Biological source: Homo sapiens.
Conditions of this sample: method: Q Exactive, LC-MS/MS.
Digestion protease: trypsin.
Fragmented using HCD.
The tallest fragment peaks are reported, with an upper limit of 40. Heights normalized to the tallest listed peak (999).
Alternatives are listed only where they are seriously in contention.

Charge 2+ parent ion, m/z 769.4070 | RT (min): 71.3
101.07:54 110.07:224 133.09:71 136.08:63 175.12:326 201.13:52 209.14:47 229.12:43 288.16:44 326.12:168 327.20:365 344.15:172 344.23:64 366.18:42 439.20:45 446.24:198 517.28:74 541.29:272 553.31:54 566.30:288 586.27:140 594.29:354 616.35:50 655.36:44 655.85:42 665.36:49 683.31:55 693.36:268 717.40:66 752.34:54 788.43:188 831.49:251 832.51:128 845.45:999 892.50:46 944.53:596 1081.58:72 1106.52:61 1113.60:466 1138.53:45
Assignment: VEDLHVGATVAPSSR
Certainty: very high, 99%
Theoretical neutral mass: 1536.7896 Da
Error: +6.4 ppm
Share of listed intensity explained: 65%
Backbone bonds with an ion: 11 of 14
Source protein: Plasma serine protease inhibitor (SERPINA5, P05154)
Position in protein: 31-45
Stretches of unproven order: V1-E2, P12-S14
Identified fragments:
  175.12 y1
  446.24 y4
  517.28 y5
  616.35 y6
  717.40 y7
  788.43 y8
  845.45 y9
  944.53 y10
  1081.58 y11
  541.29 y11 2+
  655.36 y13 2+
  229.12 b2
  344.15 b3
  594.29 b5
  693.36 b6
  201.13 a2
  566.30 a5
  366.18 int DLH
  110.07 imm(H)